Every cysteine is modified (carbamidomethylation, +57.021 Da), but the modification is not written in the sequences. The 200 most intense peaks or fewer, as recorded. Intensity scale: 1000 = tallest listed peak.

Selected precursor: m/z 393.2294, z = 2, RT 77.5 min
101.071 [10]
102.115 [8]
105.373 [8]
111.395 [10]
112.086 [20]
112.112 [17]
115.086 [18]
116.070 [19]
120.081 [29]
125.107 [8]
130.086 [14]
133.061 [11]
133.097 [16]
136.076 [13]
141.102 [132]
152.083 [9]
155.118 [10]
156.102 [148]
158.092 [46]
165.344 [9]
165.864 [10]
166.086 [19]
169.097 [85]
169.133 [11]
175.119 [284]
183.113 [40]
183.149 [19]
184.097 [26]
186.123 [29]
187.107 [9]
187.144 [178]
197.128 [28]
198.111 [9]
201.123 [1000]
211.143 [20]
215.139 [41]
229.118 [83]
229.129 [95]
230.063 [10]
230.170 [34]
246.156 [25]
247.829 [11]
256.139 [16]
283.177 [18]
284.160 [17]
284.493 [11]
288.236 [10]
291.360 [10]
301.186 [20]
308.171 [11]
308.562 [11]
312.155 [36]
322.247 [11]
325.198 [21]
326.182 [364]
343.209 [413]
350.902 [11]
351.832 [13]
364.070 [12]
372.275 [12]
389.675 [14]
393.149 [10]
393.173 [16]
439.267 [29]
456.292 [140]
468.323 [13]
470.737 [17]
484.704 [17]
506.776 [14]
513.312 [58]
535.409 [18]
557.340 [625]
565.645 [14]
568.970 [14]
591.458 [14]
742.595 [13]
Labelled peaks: 175.119 (y1), 246.156 (y2), 343.209 (y3), 456.292 (y4), 557.340 (y5), 229.118 (b2), 158.092 (y1-NH3), 229.129 (y2-NH3), 325.198 (y3-H2O), 326.182 (y3-NH3), 439.267 (y4-NH3), 312.155 (b3-H2O), 201.123 (a2), 141.102 (internal PA-CO), 169.097 (internal PA), 183.149 (internal LP-CO), 187.144 (internal IT-CO), 197.128 (internal IT-H2O), 211.143 (internal LP), 215.139 (internal IT), 112.086 (Imm-R-NH3)
Candidate: DITLPAR
Match confidence: almost certain
Precursor mass error: -0.1 ppm; Matched intensity: 79%; Bonds covered: 5 of 6; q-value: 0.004; From protein: Proto-oncogene C-crk (MGAL_10B014423, A0A8B6EKI7); Location: 193-199; Taxon: Mytilus galloprovincialis; Measured neutral mass: 784.444 Da

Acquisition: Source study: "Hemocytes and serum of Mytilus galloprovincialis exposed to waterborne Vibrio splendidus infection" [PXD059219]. The sample derives from Mytilus galloprovincialis. The sample: run type: fraction series; material: hemocytes; tmt mix: 5 control and 5 Vibrio splendidus infected pools; fraction: high pH fraction 1. Protein cleavage by trypsin. For these measurements the instrument was LTQ Orbitrap Elite.